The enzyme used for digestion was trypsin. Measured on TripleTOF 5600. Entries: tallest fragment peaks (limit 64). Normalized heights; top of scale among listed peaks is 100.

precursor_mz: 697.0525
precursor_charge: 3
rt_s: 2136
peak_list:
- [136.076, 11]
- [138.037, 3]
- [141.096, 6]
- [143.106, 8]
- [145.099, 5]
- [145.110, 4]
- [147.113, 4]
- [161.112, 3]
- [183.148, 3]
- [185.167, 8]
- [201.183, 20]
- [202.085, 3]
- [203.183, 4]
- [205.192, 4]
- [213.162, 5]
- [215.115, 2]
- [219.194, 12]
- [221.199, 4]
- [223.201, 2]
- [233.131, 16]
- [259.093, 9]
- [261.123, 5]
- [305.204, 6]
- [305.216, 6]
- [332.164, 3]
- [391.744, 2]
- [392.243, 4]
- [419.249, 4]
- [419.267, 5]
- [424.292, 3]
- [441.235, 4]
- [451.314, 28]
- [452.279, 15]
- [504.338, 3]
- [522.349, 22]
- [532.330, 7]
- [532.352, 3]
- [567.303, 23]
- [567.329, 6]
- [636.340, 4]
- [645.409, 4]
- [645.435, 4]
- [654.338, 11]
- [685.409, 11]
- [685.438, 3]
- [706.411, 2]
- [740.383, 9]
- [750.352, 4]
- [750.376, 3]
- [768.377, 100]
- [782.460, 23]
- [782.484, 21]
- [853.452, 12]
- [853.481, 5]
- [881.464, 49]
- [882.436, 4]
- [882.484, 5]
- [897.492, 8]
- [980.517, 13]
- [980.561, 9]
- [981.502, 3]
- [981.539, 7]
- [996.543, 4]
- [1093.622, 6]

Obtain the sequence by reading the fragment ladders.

With m/z 697.0525 and charge 3+, the precursor has a neutral mass of 2088.136 Da.

y series read C-terminus first; origin at water plus a proton (19.018):
y1 451.314: +432.296 = K(+304.21)
y2 522.349: +71.035 = A
y3 685.409: +163.060 = Y
y4 782.460: +97.051 = P
y5 897.492: +115.032 = D
y6 996.543: +99.051 = V
Spacing between the final y ion and MH+: 1092.60 = a stretch that the mass alone does not identify

b ladder, read from the N-terminal end, beginning with a proton (1.007):
b1 452.279: +451.272 = F with the terminal +304.21
b2 567.303: +115.024 = D
b3 654.338: +87.035 = S
b4 768.377: +114.039 = N
b5 881.464: +113.087 = L/I
b6 980.517: +99.053 = V

Given the precursor mass, the b ion at 980.517 and the y ion at 996.543 break bonds that are 113.09 apart: L/I

(itraq8)-FDSNIVLVDPYAK(itraq8), calculated mass 2088.172 Da, is the peptide that was matched. The masses do not tell L from I, so that choice is not read from the ladders.

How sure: 99%
What each peak is:
136.08 imm Y
261.12 PY internal
391.74 y4 2+
424.29 a1
451.31 y1
452.28 b1
504.34 y2-H2O
522.35 y2
567.30 b2
636.34 b3-H2O
654.34 b3
685.41 y3
740.38 a4
750.38 b4-H2O
768.38 b4
782.46 y4
881.46 b5
897.49 y5
980.52 b6
996.54 y6
1093.62 b7